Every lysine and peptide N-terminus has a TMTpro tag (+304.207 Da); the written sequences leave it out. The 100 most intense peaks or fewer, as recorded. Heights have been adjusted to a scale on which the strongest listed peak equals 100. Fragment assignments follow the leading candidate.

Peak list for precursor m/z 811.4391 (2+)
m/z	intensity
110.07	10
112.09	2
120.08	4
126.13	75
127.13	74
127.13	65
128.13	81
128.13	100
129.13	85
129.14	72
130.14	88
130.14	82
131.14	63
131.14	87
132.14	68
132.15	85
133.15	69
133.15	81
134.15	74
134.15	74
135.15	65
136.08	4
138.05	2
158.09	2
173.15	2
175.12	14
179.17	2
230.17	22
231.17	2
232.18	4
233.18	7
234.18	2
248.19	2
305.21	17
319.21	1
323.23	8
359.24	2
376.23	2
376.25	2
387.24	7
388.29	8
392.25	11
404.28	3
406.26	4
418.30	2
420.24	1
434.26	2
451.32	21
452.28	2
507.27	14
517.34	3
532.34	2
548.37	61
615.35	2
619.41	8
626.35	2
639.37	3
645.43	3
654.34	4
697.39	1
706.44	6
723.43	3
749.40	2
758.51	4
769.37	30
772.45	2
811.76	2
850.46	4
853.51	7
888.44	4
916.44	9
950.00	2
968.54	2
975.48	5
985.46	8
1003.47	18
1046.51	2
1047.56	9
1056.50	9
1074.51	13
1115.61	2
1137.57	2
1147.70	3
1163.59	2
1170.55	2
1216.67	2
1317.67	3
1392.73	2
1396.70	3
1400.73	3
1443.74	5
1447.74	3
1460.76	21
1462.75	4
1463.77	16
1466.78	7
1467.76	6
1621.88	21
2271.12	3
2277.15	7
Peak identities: 120.08: imm. F, 126.13: tag reporter, 127.13: tag reporter, 127.13: tag reporter, 128.13: tag reporter, 128.13: tag reporter, 129.13: tag reporter, 129.14: tag reporter, 130.14: tag reporter, 130.14: tag reporter, 131.14: tag reporter, 131.14: tag reporter, 132.14: tag reporter, 132.15: tag reporter, 133.15: tag reporter, 133.15: tag reporter, 134.15: tag reporter, 134.15: tag reporter, 135.15: tag reporter, 305.21: whole tag, 392.25: b1, 451.32: y1, 507.27: b2, 548.37: y2, 619.41: y3, 626.35: a3, 654.34: b3, 706.44: y4, 769.37: b4, 853.51: y5, 888.44: a5, 916.44: b5, 968.54: y6, 975.48: a6, 985.46: b6-H2O, 1003.47: b6, 1046.51: a7, 1056.50: b7-H2O, 1074.51: b7, 1115.61: y7, 1621.88: precursor
Candidate: SDFDFSAPK
ID confidence: 0.99
Modifications: only the fixed ones | From protein: Intermembrane lipid transfer protein VPS13A (VPS13A, Q96RL7) | Residues: 268-276 | Protein's organism: Homo sapiens | Precursor neutral mass: 1620.864 Da | Order not fixed by the main ion series: none

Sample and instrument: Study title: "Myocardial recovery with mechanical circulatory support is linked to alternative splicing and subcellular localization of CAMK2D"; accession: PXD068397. Species of origin: Homo sapiens. The proteins were cleaved with trypsin. For these measurements the instrument was Q Exactive HF-X. Note that fragments of known charge are reported as if singly charged.